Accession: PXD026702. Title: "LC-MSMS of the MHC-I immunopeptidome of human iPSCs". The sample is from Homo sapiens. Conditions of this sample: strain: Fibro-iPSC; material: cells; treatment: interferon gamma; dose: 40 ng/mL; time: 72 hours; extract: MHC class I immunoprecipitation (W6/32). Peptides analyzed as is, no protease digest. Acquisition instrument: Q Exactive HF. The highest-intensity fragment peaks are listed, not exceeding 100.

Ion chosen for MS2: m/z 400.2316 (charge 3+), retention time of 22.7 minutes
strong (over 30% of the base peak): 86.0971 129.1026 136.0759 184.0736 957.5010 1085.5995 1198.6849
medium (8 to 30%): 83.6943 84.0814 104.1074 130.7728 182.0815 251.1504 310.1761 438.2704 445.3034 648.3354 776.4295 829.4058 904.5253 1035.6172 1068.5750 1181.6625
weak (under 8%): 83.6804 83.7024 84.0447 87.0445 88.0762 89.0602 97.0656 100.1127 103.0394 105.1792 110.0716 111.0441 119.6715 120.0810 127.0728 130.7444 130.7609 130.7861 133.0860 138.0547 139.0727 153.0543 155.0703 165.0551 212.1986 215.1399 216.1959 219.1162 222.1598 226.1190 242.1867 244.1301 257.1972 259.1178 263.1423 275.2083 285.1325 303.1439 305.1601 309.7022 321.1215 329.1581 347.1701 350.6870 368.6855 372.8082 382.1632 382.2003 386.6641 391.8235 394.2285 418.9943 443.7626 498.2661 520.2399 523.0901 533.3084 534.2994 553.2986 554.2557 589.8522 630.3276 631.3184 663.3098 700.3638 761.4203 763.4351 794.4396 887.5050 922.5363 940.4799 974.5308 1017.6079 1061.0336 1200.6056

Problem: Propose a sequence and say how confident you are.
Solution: IKKEFDKKY (confidence 99%)

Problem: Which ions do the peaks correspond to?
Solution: 182.0815 y1, 310.1761 y2, 438.2704 y3, 553.2986 y4, 700.3638 y5, 350.6870 y5++, 829.4058 y6, 957.5010 y7, 1085.5995 y8, 242.1867 b2, 761.4203 b6, 1017.6079 b8, 940.4799 y7-NH3, 1068.5750 y8-NH3, 534.2994 y8-H2O++, 394.2285 p-H2O+++, 1198.6849 p, 520.2399 internal KEFD, 533.3084 internal KKEF, 84.0447 immonium E-H2O, 84.0814 immonium K-NH3, 86.0971 immonium L/I, 120.0810 immonium F, 136.0759 immonium Y

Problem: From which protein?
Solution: Dynein light chain 1, cytoplasmic (DYNLL1, P63167), residues 42 to 50; number of other genes with the same peptide: 1.

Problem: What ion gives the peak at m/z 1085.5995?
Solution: The ion y8 accounts for m/z 1085.5995: the last 8 residues (KKEFDKKY), charge 1+.